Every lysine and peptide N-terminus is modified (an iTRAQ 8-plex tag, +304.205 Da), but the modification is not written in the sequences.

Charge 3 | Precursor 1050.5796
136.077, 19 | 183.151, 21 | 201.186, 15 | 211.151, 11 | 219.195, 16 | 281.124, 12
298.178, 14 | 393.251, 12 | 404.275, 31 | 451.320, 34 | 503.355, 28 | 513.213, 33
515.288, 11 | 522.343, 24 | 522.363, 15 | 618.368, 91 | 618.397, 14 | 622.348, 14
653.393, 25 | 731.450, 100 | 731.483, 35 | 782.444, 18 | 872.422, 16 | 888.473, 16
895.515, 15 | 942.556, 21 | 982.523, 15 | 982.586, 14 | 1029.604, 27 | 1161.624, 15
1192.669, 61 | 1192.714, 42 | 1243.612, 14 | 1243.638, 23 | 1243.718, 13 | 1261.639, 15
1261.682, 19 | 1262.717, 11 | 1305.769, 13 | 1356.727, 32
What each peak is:
ion	m/z
b4	731.450
b3	618.368
y8	1192.669
y1	451.320
b10-H2O	1356.727
b1	404.275
b2	503.355
b7	1029.604
y3	653.393
b6	942.556
b9	1261.682
y4	782.444
y2	522.363
y5	895.515
y18++	1161.624
int(PIS)	298.178
y9	1305.769
Best hit: VVDIPNSMTILDELLPISIEMAK
Posterior probability: 0.99
Monoisotopic mass: 3148.7589 Da
Precursor mass error: -13.3 ppm
Matched intensity: 57%
Cleavages seen: 15 of 22
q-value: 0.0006

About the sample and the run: This sample is of Arachis hypogaea origin. The sample: run type: fraction series; material: shell; extract: high-pH reversed-phase peptide fraction; itraq channels: mixed treatment conditions. For digestion, trypsin was used. Acquired on TripleTOF 5600.